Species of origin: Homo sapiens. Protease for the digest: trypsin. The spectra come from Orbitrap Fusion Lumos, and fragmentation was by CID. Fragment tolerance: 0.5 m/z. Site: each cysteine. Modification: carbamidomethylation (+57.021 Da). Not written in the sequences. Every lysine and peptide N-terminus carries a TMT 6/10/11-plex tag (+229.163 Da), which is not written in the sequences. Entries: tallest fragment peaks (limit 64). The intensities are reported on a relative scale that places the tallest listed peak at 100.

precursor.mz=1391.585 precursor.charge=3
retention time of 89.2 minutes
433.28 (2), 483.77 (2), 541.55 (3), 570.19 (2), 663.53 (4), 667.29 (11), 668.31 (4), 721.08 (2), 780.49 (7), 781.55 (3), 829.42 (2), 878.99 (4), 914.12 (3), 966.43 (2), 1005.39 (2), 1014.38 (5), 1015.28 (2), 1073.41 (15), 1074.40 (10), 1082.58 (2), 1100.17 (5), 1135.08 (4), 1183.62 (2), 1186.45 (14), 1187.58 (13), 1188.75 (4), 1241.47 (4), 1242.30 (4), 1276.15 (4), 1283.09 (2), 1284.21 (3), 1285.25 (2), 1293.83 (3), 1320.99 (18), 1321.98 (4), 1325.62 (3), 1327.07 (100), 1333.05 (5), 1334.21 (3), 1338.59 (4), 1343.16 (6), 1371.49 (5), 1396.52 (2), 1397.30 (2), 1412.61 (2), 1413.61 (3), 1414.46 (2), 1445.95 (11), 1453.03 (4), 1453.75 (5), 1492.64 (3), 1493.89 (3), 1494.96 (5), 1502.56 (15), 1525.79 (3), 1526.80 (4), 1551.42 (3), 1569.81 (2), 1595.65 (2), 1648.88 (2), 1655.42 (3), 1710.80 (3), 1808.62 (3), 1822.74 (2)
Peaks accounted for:
433.28: y2
483.77: y7(2+)
570.19: y3
667.29: y4
668.31: y4 isotope
780.49: y5
781.55: y5 isotope
829.42: b6
966.43: y7
1073.41: b8
1074.40: b8 isotope
1100.17: y18(2+)
1183.62: y19(2+)
1186.45: b9
1187.58: b9 isotope
1325.62: y10
1396.52: y23-H3PO4(2+)
1412.61: b11
1445.95: y23(2+)
1525.79: b12
1526.80: b12 isotope
Match: GAVENEEDLPELS[+79.9663]DS[+79.9663]GDEAAWEDEDDADLPHGK - 0.99
PTMs: phosphorylation on S13 and phosphorylation on S15 | Monoisotopic mass: 4171.7350 Da | Share of listed intensity explained: 31% | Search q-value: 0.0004 | From protein: Protein arginine N-methyltransferase 3 (PRMT3, O60678) | Position in protein: 13-45 | Taxon: Homo sapiens | Order not fixed by the main ion series: G1-E6, E7-D8, S13-D14, G16-D23, E24-D26, A27-D28, G32-K33